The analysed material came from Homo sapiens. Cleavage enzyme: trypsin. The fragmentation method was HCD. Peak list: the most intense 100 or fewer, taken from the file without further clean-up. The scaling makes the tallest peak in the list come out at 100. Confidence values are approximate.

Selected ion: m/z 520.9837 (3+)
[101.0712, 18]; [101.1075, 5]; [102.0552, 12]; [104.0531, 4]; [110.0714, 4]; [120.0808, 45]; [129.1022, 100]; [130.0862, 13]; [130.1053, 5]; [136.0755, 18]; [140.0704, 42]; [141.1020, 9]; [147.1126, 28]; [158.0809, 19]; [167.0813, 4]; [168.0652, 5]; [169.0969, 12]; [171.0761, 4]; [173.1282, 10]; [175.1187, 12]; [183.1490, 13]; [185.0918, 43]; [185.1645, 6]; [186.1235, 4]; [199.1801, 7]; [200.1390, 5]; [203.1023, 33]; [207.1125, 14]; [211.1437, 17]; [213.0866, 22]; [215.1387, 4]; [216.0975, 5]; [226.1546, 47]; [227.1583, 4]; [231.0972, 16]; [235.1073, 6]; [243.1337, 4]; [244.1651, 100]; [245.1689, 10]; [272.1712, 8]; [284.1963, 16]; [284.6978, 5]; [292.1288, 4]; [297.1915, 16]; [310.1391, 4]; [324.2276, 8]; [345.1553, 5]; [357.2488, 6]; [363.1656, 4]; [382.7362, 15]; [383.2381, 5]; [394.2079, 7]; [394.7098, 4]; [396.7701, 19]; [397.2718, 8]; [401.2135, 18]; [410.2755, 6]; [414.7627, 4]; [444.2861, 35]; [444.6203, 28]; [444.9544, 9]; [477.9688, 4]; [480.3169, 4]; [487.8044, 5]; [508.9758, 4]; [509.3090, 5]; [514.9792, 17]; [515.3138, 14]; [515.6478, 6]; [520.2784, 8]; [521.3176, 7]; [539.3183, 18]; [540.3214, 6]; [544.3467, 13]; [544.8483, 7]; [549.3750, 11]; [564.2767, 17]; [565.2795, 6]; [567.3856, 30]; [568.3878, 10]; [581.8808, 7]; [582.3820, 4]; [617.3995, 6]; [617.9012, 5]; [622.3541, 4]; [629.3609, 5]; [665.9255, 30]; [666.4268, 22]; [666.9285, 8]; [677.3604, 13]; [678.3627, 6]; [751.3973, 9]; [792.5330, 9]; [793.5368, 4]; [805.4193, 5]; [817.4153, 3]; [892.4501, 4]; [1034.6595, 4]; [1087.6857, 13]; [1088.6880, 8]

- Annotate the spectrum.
  147.1126	y1
244.1651	y2
357.2488	y3
567.3856	y5
284.1963	y5^2+
792.5330	y7
396.7701	y7^2+
1034.6595	y9
581.8808	y10^2+
617.3995	y11^2+
665.9255	y12^2+
444.2861	y12^3+
477.9688	y13^3+
231.0972	b2
129.1022	y1-18
130.0862	y1-17
226.1546	y2-18
213.0866	b2-18
310.1391	b3-18
622.3541	b6-18
751.3973	b7-18
102.0552	a1
203.1023	a2
514.9792	p-18^3+
297.1915	int PAK
324.2276	int PII
410.2755	int PAKL
539.3183	int PAKLE
549.3750	int PKPII
101.1075	immonium K
130.1053	y1-18 13C
227.1583	y2-18 13C
245.1689	y2 13C
284.6978	y5^2+ 13C
397.2718	y7^2+ 13C
444.6203	y12^3+ 13C
444.9544	y12^3+ 13C2
515.3138	p-18^3+ 13C
515.6478	p-18^3+ 13C2
540.3214	int PAKLE 13C
568.3878	y5 13C
582.3820	y10^2+ 13C
617.9012	y11^2+ 13C
666.4268	y12^2+ 13C
666.9285	y12^2+ 13C2
793.5368	y7 13C

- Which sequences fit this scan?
  ETPAKLEPKPIIPK - confident
Looks chimeric with: FSQLYPER (2+), giving y1 175.1187, b2 235.1073, b3 363.1656, y3 401.2135, y4 564.2767, y5 677.3604, y6 805.4193, y7 892.4501